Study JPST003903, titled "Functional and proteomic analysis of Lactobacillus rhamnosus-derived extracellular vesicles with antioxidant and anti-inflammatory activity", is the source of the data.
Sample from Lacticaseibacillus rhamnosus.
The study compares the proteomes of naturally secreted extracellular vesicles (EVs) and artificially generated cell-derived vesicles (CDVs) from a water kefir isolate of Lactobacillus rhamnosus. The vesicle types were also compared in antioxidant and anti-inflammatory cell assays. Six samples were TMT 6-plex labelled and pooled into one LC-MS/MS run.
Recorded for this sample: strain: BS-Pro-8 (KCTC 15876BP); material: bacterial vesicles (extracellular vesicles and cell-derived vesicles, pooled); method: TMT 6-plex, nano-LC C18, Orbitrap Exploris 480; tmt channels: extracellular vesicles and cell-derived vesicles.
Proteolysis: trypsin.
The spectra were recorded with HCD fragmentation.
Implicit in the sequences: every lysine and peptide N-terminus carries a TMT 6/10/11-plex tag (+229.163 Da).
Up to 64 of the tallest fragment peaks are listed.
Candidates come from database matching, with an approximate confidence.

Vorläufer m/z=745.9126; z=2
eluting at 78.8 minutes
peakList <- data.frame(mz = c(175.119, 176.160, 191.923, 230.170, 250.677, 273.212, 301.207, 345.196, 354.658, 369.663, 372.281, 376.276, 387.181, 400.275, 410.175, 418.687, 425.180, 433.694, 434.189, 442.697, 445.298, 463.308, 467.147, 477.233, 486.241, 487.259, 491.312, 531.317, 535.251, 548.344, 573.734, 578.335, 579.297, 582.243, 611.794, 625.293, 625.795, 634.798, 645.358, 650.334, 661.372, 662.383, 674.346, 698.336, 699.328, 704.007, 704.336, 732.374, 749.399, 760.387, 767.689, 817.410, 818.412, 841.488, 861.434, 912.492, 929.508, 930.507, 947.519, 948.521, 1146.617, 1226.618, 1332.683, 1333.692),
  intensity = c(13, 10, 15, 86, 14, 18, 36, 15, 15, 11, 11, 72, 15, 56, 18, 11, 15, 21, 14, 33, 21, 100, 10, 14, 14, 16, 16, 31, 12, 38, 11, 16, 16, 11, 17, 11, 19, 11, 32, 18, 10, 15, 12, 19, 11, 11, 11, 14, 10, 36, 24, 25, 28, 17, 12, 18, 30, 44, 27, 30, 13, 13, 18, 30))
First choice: DAYAPLATNAVR - very likely, 90%
Modifications: only the fixed ones
Matched intensity: 12%
Bonds covered: 4 of 11
Residues the ladder does not order: A2-Y3, P5-V11
What each peak is: [(175.119, "y_1+"), (841.488, "y_8+"), (345.196, "b_1+"), (579.297, "b_3+"), (650.334, "b_4+"), (230.170, "cleaved tag")]